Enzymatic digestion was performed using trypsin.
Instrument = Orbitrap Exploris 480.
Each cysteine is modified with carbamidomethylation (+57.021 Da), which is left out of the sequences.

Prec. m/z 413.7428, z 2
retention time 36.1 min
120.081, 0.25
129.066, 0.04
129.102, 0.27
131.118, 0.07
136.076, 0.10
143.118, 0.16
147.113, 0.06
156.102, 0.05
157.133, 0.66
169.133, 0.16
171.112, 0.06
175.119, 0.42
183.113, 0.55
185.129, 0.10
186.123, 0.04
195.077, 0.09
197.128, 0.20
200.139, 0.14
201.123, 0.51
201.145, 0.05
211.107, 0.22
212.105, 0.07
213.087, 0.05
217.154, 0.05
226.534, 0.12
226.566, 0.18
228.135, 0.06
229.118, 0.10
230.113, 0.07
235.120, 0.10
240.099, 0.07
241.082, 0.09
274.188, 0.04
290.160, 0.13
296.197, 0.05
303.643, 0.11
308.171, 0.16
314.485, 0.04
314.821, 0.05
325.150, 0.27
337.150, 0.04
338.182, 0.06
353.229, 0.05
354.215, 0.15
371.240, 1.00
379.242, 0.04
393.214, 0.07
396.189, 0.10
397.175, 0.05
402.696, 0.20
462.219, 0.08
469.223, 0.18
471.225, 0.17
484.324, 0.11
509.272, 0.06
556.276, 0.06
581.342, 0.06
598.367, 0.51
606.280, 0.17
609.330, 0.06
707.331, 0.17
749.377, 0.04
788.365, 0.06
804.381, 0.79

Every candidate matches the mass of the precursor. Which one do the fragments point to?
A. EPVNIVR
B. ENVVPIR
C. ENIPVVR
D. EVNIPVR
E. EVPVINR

(D)
Matched b and y fragment ions: 2 for A, 2 for B, 2 for C, 6 for D and 3 for E.

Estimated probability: 0.99
Labelled peaks:
175.119: y1
274.188: y2
371.240: y3
484.324: y4
598.367: y5
229.118: b2
353.229: y3-H2O
354.215: y3-NH3
581.342: y5-NH3
211.107: b2-H2O
325.150: b3-H2O
201.123: a2